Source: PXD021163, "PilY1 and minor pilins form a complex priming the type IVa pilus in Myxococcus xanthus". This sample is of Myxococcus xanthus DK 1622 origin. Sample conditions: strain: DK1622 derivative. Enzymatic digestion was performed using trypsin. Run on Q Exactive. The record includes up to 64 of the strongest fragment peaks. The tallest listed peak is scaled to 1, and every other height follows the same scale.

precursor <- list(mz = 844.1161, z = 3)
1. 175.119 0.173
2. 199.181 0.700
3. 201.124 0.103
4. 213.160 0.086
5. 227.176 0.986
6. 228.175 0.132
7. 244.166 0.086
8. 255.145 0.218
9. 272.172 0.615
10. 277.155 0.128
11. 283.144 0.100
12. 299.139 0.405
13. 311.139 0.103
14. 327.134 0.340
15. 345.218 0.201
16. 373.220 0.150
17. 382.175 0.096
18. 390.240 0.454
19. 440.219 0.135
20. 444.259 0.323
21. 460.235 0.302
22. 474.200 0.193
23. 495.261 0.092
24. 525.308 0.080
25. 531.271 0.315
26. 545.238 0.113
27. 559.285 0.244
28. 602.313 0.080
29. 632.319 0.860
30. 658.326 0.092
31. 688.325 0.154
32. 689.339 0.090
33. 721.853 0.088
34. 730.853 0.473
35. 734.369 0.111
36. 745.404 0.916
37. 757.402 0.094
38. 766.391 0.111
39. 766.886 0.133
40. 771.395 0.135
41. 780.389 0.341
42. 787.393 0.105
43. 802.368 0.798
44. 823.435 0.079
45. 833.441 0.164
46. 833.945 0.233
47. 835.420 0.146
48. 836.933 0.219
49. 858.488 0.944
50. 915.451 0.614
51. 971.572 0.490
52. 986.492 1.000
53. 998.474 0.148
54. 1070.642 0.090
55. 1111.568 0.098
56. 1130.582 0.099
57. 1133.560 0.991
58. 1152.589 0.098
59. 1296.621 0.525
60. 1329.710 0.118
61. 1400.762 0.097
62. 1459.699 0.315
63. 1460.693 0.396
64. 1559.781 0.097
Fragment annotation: 858.488 -> y8 | 745.404 -> y7 | 632.319 -> y6 | 272.172 -> y2 | 971.572 -> y9 | 730.853 -> b14++ | 1460.693 -> b14 | 780.389 -> b15++ | 531.271 -> y5 | 460.235 -> y4 | 836.933 -> b16++ | 255.145 -> y2-NH3 | 175.119 -> y1 | 1329.710 -> y13 | 545.238 -> DWKD internal | 1130.582 -> b10 | 1400.762 -> y14 | 1559.781 -> b15 | 1070.642 -> y10 | 721.853 -> b14-H2O++ | 602.313 -> b6
Interpretation: VKGTTDWKDVAGSDVIIITAGMPR
Assignment confidence: secure
Modified residues: none
Calculated monoisotopic mass: 2529.3261 Da
Bond coverage: 12 of 23
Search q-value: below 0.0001
From protein: Malate dehydrogenase (mdh, Q6ZZC6)